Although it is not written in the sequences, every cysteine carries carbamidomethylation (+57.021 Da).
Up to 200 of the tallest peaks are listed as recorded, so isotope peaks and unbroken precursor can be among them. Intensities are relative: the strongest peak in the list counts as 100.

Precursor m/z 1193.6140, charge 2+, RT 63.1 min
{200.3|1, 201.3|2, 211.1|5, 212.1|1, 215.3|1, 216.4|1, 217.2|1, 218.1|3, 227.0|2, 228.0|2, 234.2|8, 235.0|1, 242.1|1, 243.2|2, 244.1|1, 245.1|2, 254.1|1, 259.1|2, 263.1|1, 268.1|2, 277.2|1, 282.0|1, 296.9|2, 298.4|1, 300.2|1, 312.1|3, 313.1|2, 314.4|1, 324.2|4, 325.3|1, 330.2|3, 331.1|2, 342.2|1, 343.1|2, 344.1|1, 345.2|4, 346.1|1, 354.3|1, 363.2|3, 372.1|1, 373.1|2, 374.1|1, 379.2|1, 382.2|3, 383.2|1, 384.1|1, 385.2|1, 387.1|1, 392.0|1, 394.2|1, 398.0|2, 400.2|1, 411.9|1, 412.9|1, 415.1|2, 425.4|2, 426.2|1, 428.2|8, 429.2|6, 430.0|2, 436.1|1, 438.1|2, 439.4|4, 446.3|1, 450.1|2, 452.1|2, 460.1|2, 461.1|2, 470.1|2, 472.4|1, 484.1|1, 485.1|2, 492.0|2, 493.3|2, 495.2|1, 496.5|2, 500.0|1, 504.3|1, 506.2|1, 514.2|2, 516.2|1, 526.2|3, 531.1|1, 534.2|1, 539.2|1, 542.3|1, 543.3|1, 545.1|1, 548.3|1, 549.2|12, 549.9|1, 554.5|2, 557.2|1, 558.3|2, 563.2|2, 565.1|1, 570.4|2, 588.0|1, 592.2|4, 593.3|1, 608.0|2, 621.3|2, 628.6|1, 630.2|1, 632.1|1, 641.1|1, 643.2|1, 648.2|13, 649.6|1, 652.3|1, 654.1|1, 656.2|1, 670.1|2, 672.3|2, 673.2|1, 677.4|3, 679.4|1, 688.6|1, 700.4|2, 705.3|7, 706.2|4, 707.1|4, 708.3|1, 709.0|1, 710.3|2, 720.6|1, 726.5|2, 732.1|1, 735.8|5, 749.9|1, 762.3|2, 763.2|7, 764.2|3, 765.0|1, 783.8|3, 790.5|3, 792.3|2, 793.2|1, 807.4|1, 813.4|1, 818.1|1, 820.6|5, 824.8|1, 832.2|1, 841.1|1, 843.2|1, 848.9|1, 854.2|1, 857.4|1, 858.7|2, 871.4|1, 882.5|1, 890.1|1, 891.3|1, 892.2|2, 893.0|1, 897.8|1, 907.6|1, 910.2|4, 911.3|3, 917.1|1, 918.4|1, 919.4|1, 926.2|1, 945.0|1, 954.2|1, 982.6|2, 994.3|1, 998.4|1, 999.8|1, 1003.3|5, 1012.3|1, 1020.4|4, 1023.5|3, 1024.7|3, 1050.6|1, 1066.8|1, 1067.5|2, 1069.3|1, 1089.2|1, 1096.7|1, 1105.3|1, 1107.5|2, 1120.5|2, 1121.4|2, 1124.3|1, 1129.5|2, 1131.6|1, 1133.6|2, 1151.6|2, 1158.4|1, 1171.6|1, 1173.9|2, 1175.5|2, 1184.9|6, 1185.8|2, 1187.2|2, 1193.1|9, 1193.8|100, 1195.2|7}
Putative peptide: (-17.03)-QAAKPLLDSLSQQIFDVGEESK
Match confidence: 0.99
Not ruled out: nothing close
Mods: cyclisation to pyroglutamate on the N-terminus
Elemental formula: C105H168N26O37
Calculated monoisotopic mass: 2385.2064 Da
Matched intensity: 17%
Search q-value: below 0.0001
Protein match: Uncharacterized oxidoreductase YfjR (yfjR, O34969)
Residues: 144-165
Observed mass: 2385.213 Da
Residues the ladder does not order: Q1-A3, P5-L6, D8-L10, S21-K22
Annotation: y2 at 234.2, b3 at 254.1, y3 at 363.2, b4 at 382.2, y4 at 492.0, y5 at 549.2, b6 at 592.2, b6 isotope at 593.3, y6 at 648.2, b7 at 705.3, y7 at 763.2, y7 isotope at 764.2, y8 at 910.2, y8 isotope at 911.3, b10 at 1020.4, y9 at 1023.5, b11 at 1107.5, prec-18^2 at 1184.9

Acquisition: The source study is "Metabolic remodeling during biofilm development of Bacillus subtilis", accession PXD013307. Organism: Bacillus subtilis subsp. subtilis NCIB 3610 = ATCC 6051 = DSM 10. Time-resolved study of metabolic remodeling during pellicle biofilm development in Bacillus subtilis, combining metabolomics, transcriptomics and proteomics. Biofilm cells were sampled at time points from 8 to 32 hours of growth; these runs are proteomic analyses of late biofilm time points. Sample details: strain: NCIB 3610; material: pellicle biofilm cells; time: 28 h. Digestion enzyme: trypsin. The data were collected using HCD fragmentation. Expect fragment mass errors of up to 0.5 m/z.